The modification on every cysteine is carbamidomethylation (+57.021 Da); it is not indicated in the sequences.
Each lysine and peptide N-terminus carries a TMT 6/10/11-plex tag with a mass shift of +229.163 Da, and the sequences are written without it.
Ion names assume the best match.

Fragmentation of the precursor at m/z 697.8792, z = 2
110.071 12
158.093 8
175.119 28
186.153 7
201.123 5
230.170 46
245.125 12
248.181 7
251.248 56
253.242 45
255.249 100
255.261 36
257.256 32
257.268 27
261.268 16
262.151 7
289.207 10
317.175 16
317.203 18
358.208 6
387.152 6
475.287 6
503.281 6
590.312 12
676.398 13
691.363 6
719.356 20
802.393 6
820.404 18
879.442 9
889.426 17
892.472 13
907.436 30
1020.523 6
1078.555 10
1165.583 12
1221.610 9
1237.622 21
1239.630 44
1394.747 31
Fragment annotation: y1-NH3 158.09, y1 175.12, whole tag 230.17, y2-NH3 245.13, y2 262.15, a1 289.21, b1 317.20, y3-NH3 358.21, a2 475.29, b2 503.28, b3 590.31, y6 676.40, a4 691.36, b4 719.36, b5-H2O 802.39, b5 820.40, a6 879.44, b6-H2O 889.43, y8 892.47, b6 907.44, b7 1020.52, y9 1078.56, prec 1394.75
Possible identities: {"SWSETSILSR": "99%"}
Modifications: only the fixed ones | Calculated monoisotopic mass: 1393.7404 Da | Error: +2.4 ppm | Bond coverage: 9 of 9 | Protein: Methylmalonate-semialdehyde/malonate-semialdehyde dehydrogenase [acylating], mitochondrial (ALDH6A1, A0A3Q2D4R0) | Location: 38-47 | Protein's organism: Cyprinodon variegatus

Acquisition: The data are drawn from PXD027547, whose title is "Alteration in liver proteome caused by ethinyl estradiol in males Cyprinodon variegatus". The sample is from Cyprinodon variegatus. Recorded for this sample: run type: fraction series; material: liver; sex: male; TMT mix: 5 ethinyl estradiol 100 ng/L pools and 5 solvent control (DMSO) pools; time: 7 days exposure. The peptides come from proteins digested with trypsin. Data acquired on LTQ Orbitrap Elite.